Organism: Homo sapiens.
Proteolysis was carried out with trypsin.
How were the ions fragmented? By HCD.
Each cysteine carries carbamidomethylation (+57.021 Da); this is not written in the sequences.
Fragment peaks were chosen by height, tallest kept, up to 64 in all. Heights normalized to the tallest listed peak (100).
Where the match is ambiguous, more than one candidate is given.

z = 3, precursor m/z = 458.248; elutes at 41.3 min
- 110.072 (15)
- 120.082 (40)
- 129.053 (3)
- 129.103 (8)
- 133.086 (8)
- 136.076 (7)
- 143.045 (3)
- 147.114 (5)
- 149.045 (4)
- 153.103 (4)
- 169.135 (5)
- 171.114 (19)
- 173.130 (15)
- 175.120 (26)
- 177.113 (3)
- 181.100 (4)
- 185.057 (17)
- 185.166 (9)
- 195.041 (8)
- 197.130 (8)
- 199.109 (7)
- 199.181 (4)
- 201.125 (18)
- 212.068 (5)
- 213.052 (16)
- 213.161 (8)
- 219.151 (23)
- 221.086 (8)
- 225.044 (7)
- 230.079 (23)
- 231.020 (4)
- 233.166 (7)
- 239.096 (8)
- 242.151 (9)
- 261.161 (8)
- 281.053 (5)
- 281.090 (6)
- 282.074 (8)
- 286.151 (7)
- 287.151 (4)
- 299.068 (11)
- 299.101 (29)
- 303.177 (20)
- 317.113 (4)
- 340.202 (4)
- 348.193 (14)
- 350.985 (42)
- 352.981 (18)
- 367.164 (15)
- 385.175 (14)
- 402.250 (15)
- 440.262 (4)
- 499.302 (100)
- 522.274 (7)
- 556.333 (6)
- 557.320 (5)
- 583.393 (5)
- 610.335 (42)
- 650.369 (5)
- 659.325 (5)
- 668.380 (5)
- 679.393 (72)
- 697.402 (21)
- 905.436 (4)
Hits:
- DNSLFVPTPVQR, probability 99%
Modifications: none
Elemental formula: C61H97N17O19
Protein: Phytanoyl-CoA dioxygenase domain-containing protein 1 (PHYHD1, Q5SRE7)
Species: Homo sapiens
Precursor neutral mass: 1371.722 Da
Residues whose order the peaks leave open: D1-N2, L4-V6, P7-T8
Peak annotations:
m/z 120.082: imm. F
m/z 169.135: VP-CO internal
m/z 171.114: PT-CO internal
m/z 173.130: SL-CO internal
m/z 175.120: y1
m/z 181.100: PT-H2O internal
m/z 197.130: VP internal
m/z 199.109: PT internal
m/z 201.125: SL internal
m/z 212.068: b2-H2O
m/z 213.052: b2-NH3
m/z 230.079: b2
m/z 233.166: LF-CO internal
m/z 261.161: LF internal
m/z 286.151: y2-NH3
m/z 299.101: b3-H2O
m/z 303.177: y2
m/z 317.113: b3
m/z 340.202: y6-H2O++
m/z 348.193: SLF internal
m/z 402.250: y3
m/z 499.302: y4
m/z 679.393: y6-H2O
m/z 697.402: y6